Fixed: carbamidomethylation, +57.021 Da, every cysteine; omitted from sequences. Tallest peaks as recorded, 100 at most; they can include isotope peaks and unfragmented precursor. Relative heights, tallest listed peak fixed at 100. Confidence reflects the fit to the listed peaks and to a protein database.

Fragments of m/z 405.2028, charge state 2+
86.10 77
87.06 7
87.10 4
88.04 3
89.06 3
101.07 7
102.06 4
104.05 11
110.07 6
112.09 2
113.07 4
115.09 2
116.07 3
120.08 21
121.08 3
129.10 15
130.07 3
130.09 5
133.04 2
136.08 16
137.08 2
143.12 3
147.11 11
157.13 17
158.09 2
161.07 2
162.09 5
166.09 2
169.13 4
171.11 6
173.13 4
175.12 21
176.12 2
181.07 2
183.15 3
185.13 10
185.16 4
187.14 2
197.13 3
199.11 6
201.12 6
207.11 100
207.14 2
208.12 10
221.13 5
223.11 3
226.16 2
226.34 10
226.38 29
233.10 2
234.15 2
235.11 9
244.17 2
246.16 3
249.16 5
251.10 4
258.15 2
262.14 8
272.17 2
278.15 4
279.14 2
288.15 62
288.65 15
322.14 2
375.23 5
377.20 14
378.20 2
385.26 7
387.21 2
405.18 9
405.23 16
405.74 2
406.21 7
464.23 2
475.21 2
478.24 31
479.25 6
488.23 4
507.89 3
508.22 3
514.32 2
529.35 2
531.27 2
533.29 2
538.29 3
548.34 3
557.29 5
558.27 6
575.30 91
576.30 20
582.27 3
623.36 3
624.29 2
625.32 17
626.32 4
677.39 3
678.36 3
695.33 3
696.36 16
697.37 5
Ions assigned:
immonium M 104.05
immonium R-NH3 112.09
immonium F 120.08
immonium F M+1 121.08
y1-NH3 158.09
internal-PT-CO 171.11
y1 175.12
y1 M+1 176.12
internal-PT 199.11
a2 207.11
a2 M+1 208.12
internal-TM 233.10
b2 235.11
y2 246.16
y5-H2O^2 279.14
y5^2 288.15
y5^2 M+1 288.65
y3 377.20
y3 M+1 378.20
y4 478.24
y4 M+1 479.25
y5-H2O 557.29
y5-NH3 558.27
y5 575.30
y5 M+1 576.30
Peptide call: SFPTMAR (95%)
Chemical formula: C35H56N10O10S; Calculated mass: 808.3902 Da; Explained intensity: 50%; Protein's organism: Homo sapiens; Order not fixed by the main ion series: S1-F2

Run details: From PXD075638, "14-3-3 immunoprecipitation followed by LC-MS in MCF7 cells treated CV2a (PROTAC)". Sample species: Homo sapiens. Recorded for this sample: strain: MCF7; material: cells; extract: pan-14-3-3 immunoprecipitation. The peptides result from digestion with trypsin. Instrument used: Orbitrap Exploris 480. Fragmentation used: HCD.